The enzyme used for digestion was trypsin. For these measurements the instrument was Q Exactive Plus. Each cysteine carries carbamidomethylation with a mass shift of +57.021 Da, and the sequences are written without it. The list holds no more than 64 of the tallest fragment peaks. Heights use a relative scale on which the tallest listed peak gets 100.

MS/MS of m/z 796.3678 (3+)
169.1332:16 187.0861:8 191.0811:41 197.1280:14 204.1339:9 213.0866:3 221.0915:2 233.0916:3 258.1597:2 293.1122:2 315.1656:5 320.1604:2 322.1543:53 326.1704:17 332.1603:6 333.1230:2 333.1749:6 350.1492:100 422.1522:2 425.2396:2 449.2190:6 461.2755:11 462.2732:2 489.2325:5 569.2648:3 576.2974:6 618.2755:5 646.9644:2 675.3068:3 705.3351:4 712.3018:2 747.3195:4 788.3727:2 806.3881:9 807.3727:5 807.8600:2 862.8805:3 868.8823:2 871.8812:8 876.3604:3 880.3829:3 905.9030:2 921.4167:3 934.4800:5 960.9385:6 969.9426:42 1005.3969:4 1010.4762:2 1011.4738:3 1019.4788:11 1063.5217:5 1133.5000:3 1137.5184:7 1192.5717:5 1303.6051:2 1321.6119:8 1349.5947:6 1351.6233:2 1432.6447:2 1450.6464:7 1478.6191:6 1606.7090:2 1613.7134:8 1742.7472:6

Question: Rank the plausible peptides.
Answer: YWVPVEYEEEEKTEDKEGK [secure, 99%]

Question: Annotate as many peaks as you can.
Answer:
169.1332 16 internal VP-CO
187.0861 8 n/a
191.0811 41 n/a
197.1280 14 internal VP
204.1339 9 y2
213.0866 3 n/a
221.0915 2 n/a
233.0916 3 n/a
258.1597 2 n/a
293.1122 2 internal EY
315.1656 5 y3-H2O
320.1604 2 n/a
322.1543 53 a2
326.1704 17 internal PVE
332.1603 6 n/a
333.1230 2 n/a
333.1749 6 y3
350.1492 100 b2
422.1522 2 internal EYE
425.2396 2 internal VPVE
449.2190 6 b3
461.2755 11 y4
462.2732 2 n/a
489.2325 5 internal PVEY
569.2648 3 n/a
576.2974 6 y5
618.2755 5 internal PVEYE
646.9644 2 y16+++
675.3068 3 n/a
705.3351 4 y6
712.3018 2 n/a
747.3195 4 internal PVEYEE
788.3727 2 y7-H2O
806.3881 9 y7
807.3727 5 y13++
807.8600 2 n/a
862.8805 3 y14-H2O++
868.8823 2 n/a
871.8812 8 y14++
876.3604 3 n/a
880.3829 3 n/a
905.9030 2 n/a
921.4167 3 y15++
934.4800 5 y8
960.9385 6 y16-H2O++
969.9426 42 y16++
1005.3969 4 n/a
1010.4762 2 y17-H2O++
1011.4738 3 n/a
1019.4788 11 y17++
1063.5217 5 y9
1133.5000 3 n/a
1137.5184 7 n/a
1192.5717 5 y10
1303.6051 2 y11-H2O
1321.6119 8 y11
1349.5947 6 n/a
1351.6233 2 n/a
1432.6447 2 y12-H2O
1450.6464 7 y12
1478.6191 6 n/a
1606.7090 2 n/a
1613.7134 8 y13
1742.7472 6 y14